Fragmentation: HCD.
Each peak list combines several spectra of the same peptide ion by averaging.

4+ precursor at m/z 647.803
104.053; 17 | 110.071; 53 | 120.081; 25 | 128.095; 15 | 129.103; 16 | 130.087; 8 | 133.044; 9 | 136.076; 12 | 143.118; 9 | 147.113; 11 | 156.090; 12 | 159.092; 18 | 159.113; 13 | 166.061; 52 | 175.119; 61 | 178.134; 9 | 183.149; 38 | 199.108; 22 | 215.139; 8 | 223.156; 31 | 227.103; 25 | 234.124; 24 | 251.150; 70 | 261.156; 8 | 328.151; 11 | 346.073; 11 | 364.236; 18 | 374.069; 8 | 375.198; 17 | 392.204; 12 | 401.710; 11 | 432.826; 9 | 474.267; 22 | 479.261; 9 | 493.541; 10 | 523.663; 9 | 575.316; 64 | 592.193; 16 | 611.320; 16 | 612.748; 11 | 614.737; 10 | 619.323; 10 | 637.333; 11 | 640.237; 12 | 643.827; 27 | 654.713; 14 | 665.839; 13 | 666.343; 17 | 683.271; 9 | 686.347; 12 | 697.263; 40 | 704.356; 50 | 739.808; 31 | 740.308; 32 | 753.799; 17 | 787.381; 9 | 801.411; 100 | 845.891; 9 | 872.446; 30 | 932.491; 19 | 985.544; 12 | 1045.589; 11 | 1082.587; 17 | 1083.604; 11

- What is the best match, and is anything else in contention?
  IHLDASMSC[+57.0215]AGDPIPLAPETVAER with a potassium ion in place of a proton (+37.956 Da) (unlocalised)
Confidence in the match: 0.99

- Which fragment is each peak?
  * 104.05 = Imm-M
* 110.07 = Imm-H
* 133.04 = Imm-C(cam)
* 175.12 = y1
* 199.11 = internal-PE-28
* 223.16 = a2
* 227.10 = internal-PE
* 251.15 = b2
* 328.15 = internal-PET
* 364.24 = b3
* 375.20 = y3
* 392.20 = y7-18^2
* 474.27 = y4
* 479.26 = b4
* 575.32 = y5
* 619.32 = b6-18
* 637.33 = b6
* 686.35 = y6-18
* 697.26 = b13^2
* 704.36 = y6
* 787.38 = y15^2
* 801.41 = y7
* 872.45 = y8
* 1082.59 = y10
* 1083.60 = y10 isotope